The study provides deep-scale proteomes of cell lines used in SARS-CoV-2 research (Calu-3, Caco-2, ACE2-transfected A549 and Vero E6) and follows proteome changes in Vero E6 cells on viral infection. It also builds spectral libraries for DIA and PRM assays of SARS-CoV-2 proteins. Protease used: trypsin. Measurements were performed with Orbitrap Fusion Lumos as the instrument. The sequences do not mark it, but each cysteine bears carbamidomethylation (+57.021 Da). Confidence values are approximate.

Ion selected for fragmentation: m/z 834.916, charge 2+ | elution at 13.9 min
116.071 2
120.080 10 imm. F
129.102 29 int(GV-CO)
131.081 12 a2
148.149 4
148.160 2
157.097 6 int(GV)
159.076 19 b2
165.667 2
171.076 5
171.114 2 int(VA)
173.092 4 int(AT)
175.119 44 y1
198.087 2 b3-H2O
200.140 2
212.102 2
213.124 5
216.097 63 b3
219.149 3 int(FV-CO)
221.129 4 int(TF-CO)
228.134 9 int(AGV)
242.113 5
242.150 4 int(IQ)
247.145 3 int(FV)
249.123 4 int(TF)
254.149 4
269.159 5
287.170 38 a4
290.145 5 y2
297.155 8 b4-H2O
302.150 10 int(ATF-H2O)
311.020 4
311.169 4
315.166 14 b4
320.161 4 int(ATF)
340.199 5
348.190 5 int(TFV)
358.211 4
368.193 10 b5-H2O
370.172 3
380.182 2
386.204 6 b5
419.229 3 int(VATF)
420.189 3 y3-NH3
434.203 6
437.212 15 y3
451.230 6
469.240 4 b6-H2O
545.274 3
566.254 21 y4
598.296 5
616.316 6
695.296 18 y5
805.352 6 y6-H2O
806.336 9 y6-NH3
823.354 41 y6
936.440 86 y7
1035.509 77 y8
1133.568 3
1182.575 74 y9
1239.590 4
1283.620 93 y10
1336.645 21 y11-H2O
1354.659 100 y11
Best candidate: SAGVATFVIQEEFDR, tentative, 50% / SAGVATFVLQEEFDR, tentative, 50%
The I/L forms fit the peaks equally well.